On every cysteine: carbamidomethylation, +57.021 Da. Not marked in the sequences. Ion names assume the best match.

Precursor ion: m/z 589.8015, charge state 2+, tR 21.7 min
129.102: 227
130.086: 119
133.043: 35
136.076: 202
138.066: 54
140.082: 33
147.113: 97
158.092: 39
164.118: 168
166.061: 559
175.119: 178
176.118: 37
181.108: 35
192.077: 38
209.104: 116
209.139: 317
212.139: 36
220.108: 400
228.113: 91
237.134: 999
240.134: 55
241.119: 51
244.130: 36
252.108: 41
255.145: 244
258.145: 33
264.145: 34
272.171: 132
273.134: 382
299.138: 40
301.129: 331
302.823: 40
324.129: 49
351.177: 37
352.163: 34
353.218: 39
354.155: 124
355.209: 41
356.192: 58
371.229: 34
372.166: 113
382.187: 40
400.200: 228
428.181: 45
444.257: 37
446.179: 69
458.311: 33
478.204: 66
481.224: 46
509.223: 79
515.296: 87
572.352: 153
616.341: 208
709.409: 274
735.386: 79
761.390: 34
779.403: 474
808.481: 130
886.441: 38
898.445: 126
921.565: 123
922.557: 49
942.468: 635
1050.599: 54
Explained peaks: 136.076 [immonium Y]; 158.092 [y1-17]; 175.119 [y1]; 209.139 [a2]; 237.134 [b2]; 244.130 [int. TAA]; 255.145 [y2-17]; 272.171 [y2]; 273.134 [int. HY-28]; 301.129 [int. HY]; 355.209 [y3-18]; 356.192 [y3-17]; 382.187 [b3-18]; 400.200 [b3]; 428.181 [int. YYT]; 444.257 [y4]; 515.296 [y5]; 616.341 [y6]; 761.390 [y7-18]; 779.403 [y7]; 942.468 [y8]
Ranked matches:
1. VHYYTAATPR	99%
PTMs: none
Theoretical neutral mass: 1177.5880 Da
Intensity explained: 54%
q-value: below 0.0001
Species: Proteus mirabilis
Stretches of unproven order: V1-H2, A7-T8
Probable second peptide in the scan: KELVHNVALR/2 at m/z 589.85, with 258.145 [b2]; 371.229 [b3]; 458.311 [y4]; 572.352 [y5]; 709.409 [y6]; 808.481 [y7]; 921.565 [y8]; 1050.599 [y9]

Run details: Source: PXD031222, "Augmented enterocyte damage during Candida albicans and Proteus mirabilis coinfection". The study's record names Candida albicans and Proteus mirabilis HI4320. Sample conditions: strain: HI4320; medium: KBM cell culture medium; treatment: none (unconditioned medium); time: 5 h. Protease: trypsin. What were the spectra measured on? Q Exactive HF.